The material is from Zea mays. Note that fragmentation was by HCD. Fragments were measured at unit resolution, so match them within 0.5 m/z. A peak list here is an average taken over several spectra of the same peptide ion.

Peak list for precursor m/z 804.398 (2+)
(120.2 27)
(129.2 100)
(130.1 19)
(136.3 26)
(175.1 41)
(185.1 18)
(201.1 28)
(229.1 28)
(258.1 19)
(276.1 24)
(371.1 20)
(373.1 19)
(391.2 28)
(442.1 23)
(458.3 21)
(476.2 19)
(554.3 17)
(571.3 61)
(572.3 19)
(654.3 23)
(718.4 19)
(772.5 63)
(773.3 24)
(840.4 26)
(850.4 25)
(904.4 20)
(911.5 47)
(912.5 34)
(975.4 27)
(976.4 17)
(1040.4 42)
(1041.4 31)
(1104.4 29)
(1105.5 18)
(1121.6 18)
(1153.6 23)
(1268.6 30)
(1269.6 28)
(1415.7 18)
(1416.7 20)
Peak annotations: 175.1 (y1), 571.3 (y5), 718.4 (y6), 904.4 (y7), 975.4 (y8), 1104.4 (y9), 276.1 (b2), 391.2 (b3), 554.3 (y5-NH3), 258.1 (b2-H2O), 373.1 (b3-H2O), 1415.7 (b12-H2O), 1416.7 (b12-NH3), 476.2 (a4), 120.2 (immonium F), 572.3 (y5 isotope), 976.4 (y8 isotope), 1105.5 (y9 isotope)
Assignment: KFDIEAWM(ox)PGLER
P(correct): 98%
Formula: C73H110N18O21S; Share of listed intensity explained: 39%; Cleavages seen: 8 of 12; Order not fixed by the main ion series: K1-F2, P9-E12